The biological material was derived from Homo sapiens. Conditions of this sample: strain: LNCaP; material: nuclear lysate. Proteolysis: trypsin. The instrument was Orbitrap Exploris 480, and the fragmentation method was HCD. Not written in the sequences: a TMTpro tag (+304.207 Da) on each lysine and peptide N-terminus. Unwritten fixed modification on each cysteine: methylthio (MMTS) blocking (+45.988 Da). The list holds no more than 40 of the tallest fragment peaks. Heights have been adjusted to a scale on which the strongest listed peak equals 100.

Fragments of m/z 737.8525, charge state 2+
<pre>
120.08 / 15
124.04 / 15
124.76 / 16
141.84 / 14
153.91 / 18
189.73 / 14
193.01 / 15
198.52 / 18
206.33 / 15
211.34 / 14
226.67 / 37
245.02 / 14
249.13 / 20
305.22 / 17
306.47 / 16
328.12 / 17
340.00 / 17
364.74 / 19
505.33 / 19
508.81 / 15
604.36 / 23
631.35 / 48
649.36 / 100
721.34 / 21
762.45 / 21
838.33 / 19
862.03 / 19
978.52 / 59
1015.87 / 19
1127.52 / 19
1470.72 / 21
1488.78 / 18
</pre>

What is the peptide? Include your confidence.
WGTLTDCVVM - very high

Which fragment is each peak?
y(2) at 249.13, cleaved tag at 305.22, b(3)-H2O at 631.35, b(3) at 649.36, b(4) at 762.45, b(6) at 978.52, b(7) at 1127.52

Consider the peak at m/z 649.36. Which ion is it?
Ion b(3) is the peak at m/z 649.36: the first 3 residues (WGT), charge 1+.

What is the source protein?
Heterogeneous nuclear ribonucleoprotein A1 (HNRNPA1, P09651), residues 37 to 46; the same sequence is also encoded elsewhere (other genes: 3).